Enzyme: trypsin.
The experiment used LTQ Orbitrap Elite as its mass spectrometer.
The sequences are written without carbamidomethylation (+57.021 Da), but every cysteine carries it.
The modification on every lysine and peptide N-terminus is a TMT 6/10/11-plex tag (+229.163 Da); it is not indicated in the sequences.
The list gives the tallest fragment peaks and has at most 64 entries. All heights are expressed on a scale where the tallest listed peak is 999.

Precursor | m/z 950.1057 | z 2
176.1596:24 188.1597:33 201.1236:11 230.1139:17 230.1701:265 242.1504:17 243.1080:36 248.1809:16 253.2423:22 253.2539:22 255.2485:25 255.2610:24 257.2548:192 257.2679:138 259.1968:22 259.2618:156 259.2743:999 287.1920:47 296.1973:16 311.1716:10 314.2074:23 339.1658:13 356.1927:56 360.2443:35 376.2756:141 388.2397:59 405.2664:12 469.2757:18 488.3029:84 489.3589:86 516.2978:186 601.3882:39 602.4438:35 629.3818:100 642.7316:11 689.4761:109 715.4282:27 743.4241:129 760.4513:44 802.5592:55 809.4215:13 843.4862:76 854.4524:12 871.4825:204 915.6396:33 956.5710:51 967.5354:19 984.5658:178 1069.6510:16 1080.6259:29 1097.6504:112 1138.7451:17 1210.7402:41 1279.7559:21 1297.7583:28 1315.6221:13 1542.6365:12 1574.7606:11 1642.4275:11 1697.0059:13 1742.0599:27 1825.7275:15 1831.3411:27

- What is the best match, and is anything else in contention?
  1. GTQLNQILISILK [near certain]

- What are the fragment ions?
  230.17 cleaved tag
871.48 b6
516.30 b3
984.57 b7
376.28 y1
743.42 b5
1097.65 b8
689.48 y4
629.38 b4
489.36 y2
488.30 a3
843.49 a6
388.24 b2
356.19 int(QLN)
802.56 y5
956.57 a7
287.19 b1
1210.74 b9
601.39 a4
243.11 int(NQ)
602.44 y3
360.24 a2
915.64 y6
1080.63 b8-NH3
1297.76 b10
715.43 a5
314.21 int(LIS)
259.20 a1
1279.76 b10-H2O
967.54 b7-NH3
469.28 int(LNQI)
242.15 int(QL)
230.11 int(TQ)
296.20 int(LIS-H2O)
1069.65 a8
854.45 b6-NH3
201.12 int(IS)

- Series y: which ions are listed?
  y1, y2, y3, y4, y5 and y6.